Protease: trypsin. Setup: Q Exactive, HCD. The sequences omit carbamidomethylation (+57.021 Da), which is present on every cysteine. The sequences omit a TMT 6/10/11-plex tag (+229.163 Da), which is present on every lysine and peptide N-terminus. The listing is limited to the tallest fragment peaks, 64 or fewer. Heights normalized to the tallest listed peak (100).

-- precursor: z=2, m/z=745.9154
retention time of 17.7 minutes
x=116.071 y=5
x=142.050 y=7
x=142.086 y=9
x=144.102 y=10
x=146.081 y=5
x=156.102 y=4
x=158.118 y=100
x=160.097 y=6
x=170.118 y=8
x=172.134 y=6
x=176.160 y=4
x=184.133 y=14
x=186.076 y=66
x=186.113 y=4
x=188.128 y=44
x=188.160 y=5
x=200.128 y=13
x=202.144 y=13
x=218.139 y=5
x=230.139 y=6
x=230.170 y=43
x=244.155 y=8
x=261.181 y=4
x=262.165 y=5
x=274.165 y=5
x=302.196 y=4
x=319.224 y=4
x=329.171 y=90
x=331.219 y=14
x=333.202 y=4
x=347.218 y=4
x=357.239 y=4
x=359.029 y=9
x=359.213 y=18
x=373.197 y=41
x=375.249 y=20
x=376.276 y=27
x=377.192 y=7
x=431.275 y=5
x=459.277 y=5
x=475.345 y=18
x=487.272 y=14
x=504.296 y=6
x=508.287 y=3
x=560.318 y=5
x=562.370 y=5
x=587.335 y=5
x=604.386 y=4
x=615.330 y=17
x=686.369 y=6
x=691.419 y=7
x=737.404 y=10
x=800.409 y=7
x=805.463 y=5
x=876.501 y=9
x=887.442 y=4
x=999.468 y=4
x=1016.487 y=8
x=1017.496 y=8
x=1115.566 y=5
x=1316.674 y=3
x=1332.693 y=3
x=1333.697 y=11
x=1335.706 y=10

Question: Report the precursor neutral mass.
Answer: 1489.816 Da, calculated as (m/z − 1.00728) × 2.

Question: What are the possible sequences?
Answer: EQQANSEVK
Estimated confidence: high
Not ruled out: none close

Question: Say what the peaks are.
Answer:
230.170 tag ion
376.276 y1
475.345 y2
359.213 b1
615.330 b3
331.219 a1
487.272 b2
737.404 precursor-NH3²⁺
876.501 y6
1017.496 b7 M+1
1016.487 b7
691.419 y4
800.409 b5
686.369 b4
459.277 a2
805.463 y5
587.335 a3
999.468 b7-NH3
887.442 b6
604.386 y3

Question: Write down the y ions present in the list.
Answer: y1, y2, y3, y4, y5 and y6.